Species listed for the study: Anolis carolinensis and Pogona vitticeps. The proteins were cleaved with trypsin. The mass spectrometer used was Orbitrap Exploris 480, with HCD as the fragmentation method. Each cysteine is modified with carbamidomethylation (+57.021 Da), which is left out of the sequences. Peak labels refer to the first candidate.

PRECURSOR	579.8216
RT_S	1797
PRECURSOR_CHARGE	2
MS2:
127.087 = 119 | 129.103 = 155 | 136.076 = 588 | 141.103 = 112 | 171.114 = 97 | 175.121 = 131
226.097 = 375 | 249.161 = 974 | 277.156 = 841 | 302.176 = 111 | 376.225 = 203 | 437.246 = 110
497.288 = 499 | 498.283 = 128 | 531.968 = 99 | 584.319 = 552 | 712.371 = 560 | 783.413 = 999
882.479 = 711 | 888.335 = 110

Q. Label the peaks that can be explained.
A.
ion	m/z
y(1) +R	175.12
y(4) +PPQ	497.29
y(5) +S	584.32
y(6) +Q	712.37
y(7) +A	783.41
y(8) +V	882.48
b(2) +LY	277.16
b(3) +V	376.23
a(2)	249.16
int VA	171.11
imm. Y	136.08

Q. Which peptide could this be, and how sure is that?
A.
1. LYVAQSPPQR (0.99)

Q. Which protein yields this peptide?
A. Vitronectin isoform X1 (VTN, A0A6J0UEW2, Pogona vitticeps), residues 348 to 357.

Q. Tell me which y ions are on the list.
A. y1, y4, y5, y6, y7 and y8.